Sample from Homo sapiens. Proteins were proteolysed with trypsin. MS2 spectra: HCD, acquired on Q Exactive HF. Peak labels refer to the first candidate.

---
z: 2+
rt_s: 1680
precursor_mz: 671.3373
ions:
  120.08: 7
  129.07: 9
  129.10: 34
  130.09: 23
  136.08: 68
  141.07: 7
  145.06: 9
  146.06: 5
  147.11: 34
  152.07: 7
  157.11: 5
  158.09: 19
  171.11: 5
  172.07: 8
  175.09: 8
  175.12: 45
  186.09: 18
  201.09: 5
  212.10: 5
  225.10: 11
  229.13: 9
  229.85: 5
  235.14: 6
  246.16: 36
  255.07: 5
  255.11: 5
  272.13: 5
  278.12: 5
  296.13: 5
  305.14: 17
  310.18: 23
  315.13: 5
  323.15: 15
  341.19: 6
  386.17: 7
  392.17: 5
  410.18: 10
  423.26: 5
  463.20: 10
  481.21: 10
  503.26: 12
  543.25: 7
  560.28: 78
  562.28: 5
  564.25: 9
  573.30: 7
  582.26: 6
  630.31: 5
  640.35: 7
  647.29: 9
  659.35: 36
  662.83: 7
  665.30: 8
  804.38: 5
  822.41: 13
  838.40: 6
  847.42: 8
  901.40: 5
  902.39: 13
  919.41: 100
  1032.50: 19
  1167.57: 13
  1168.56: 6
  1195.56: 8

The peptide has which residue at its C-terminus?
Lysine, i.e. K.

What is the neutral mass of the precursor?
The neutral mass is 1340.660 Da, from (m/z − 1.00728) × 2.

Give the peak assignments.
y1 +K = 147.11, y2 +Y = 310.18, y3 +L = 423.26, b2 +RD = 272.13, b5 +SLT = 573.30, b6 +G = 630.31, b8 +SS = 804.38, b9 +D = 919.41, b10 +L = 1032.50, b11 +Y = 1195.56, y1-H2O = 129.10, y1-NH3 = 130.09, y11-H2O = 1167.57, b2-NH3 = 255.11, b9-H2O = 901.40, b9-NH3 = 902.39, precursor-NH3++ = 662.83, imm Y = 136.08

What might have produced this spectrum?
RDSLTGSSDLYK (confidence 0.99)

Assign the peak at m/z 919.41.
m/z 919.41 is labelled b9, which refers to the first 9 residues (RDSLTGSSD), charge 1+.